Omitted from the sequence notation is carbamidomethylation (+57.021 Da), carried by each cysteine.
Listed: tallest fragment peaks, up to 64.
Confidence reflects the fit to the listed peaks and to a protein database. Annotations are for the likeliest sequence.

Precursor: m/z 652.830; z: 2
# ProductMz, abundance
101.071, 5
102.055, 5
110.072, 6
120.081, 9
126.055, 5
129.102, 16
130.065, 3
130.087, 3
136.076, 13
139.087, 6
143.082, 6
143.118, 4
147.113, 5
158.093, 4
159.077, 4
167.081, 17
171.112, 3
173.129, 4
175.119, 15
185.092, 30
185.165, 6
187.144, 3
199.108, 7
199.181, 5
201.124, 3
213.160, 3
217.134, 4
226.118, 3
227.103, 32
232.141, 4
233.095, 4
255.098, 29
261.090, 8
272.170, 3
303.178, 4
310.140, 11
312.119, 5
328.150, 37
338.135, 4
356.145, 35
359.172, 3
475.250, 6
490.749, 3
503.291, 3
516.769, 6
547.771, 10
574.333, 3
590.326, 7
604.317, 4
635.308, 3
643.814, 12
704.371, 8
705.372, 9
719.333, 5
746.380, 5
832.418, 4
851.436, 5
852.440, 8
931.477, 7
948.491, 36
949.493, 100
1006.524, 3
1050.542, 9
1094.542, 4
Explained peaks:
102.06  a1
129.10  y1-H2O
130.09  y1-NH3
147.11  y1
233.10  a2
261.09  b2
719.33  y7
832.42  y8
931.48  y9
Suggested sequence: EMIVLASGNENK (prob. 90%)
Share of listed intensity explained: 9%; From protein: Uncharacterized protein (PTTT1_LOCUS30580, A0A8J9X5B4); Observed mass: 1303.645 Da; Order not shown by the fragments: E1-M2, A6-N11

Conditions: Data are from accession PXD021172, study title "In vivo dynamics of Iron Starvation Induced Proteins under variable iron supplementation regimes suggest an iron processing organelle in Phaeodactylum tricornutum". This one is from Phaeodactylum tricornutum. Experimental condition: material: cells. Proteolysis: trypsin. Acquisition instrument: Q Exactive Plus.